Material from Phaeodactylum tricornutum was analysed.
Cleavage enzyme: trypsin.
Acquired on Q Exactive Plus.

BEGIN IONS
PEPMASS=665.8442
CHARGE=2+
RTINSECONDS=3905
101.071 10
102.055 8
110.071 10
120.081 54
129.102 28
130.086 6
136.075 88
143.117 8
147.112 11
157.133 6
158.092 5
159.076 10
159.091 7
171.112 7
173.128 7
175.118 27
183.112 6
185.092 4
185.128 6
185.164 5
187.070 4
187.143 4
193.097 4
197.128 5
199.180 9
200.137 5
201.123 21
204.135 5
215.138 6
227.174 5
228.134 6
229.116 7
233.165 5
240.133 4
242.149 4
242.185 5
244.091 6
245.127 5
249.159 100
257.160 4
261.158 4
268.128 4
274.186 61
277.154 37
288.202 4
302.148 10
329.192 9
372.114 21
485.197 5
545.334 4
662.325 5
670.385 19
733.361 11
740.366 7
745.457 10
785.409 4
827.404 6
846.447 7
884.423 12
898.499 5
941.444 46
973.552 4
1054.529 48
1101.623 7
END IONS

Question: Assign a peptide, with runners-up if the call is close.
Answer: YILGGSGFFDVR
Estimated probability: 0.99

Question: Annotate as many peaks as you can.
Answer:
175.118  y1
274.186  y2
740.366  y6
827.404  y7
884.423  y8
941.444  y9
1054.529  y10
277.154  b2
158.092  y1-NH3
257.160  y2-NH3
249.159  a2
143.117  internal LG-CO
171.112  internal LG
199.180  internal IL-CO
227.174  internal IL
228.134  internal LGG
120.081  Imm-F
136.075  Imm-Y

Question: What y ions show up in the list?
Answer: y1, y2, y6, y7, y8, y9 and y10.

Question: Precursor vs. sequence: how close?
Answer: Referenced to the computed m/z of 665.8431, the error is +1.6 ppm.